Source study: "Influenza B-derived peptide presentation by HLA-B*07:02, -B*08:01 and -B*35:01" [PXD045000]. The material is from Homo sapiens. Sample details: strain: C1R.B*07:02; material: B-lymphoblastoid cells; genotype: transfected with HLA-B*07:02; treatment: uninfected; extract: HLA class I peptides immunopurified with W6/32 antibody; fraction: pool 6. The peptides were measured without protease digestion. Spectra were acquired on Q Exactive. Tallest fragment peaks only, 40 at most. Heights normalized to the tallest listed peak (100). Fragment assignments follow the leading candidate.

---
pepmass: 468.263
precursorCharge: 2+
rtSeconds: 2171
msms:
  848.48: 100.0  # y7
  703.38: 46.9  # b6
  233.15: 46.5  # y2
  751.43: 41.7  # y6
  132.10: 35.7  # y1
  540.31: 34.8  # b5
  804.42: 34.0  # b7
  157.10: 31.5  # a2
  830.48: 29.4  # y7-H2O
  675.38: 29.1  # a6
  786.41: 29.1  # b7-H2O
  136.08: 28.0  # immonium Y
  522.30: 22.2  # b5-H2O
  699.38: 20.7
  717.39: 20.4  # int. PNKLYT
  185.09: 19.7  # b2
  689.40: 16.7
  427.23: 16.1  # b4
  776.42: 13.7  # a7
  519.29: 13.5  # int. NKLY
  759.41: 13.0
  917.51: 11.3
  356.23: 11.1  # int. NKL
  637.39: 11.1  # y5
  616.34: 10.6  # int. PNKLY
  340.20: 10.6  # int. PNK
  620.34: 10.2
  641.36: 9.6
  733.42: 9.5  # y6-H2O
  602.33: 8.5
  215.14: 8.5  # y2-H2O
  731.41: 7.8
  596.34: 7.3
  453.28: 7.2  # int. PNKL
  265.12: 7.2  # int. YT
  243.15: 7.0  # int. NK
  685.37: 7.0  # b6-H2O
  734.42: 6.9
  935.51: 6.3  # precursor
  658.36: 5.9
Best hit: SPNKLYTL (confidence 0.99)
Molecular formula: C43H70N10O13; Monoisotopic mass: 934.5124 Da; Matched intensity: 85%; Backbone bonds with an ion: 7 of 7; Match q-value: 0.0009; Neutral mass: 934.511 Da